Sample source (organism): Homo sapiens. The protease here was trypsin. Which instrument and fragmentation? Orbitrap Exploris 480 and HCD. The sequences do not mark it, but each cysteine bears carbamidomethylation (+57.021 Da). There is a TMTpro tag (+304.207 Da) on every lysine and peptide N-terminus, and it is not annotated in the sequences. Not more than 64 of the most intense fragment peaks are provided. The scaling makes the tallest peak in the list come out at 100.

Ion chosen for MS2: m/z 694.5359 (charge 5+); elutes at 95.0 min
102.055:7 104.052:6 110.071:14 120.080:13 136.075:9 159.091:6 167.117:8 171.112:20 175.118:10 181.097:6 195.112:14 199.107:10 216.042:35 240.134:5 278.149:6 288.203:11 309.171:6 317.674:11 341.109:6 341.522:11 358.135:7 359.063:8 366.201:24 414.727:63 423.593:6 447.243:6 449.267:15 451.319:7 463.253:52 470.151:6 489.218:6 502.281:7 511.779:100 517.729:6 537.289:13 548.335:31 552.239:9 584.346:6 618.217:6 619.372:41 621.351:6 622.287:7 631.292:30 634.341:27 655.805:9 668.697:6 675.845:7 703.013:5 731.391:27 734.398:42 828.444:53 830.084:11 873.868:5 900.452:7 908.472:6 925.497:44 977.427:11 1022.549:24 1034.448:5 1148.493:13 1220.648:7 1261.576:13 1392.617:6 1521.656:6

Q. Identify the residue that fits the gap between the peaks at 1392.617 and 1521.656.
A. gap=129.039; residue=glutamate (E); residue mass=129.043

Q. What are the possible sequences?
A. GSVADY(ph)GNLMENQDLLGSPTPPPPPPHQR (very strong, 99%)

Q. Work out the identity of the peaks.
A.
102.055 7 Imm-E
104.052 6 Imm-M
110.071 14 Imm-H
120.080 13 ?
136.075 9 Imm-Y
159.091 6 ?
167.117 8 internal-PP-CO
171.112 20 internal-VA
175.118 10 y1
181.097 6 internal-PT-H2O
195.112 14 internal-PP
199.107 10 internal-PT
216.042 35 Imm-Y(ph)
240.134 5 ?
278.149 6 ?
288.203 11 ?
309.171 6 y8+++
317.674 11 y5++
341.109 6 ?
341.522 11 y9+++
358.135 7 internal-NQD
359.063 8 internal-DY(ph)
366.201 24 y6++
414.727 63 y7++
423.593 6 ?
447.243 6 ?
449.267 15 b2
451.319 7 ?
463.253 52 y8++
470.151 6 ?
489.218 6 ?
502.281 7 ?
511.779 100 y9++
517.729 6 ?
537.289 13 y4
548.335 31 b3
552.239 9 ?
584.346 6 ?
618.217 6 ?
619.372 41 b4
621.351 6 ?
622.287 7 y28^5
631.292 30 ?
634.341 27 y5
655.805 9 ?
668.697 6 ?
675.845 7 ?
703.013 5 ?
731.391 27 y6
734.398 42 b5
828.444 53 y7
830.084 11 ?
873.868 5 ?
900.452 7 ?
908.472 6 y8-NH3
925.497 44 y8
977.427 11 b6
1022.549 24 y9
1034.448 5 b7
1148.493 13 b8
1220.648 7 y11
1261.576 13 b9
1392.617 6 b10
1521.656 6 b11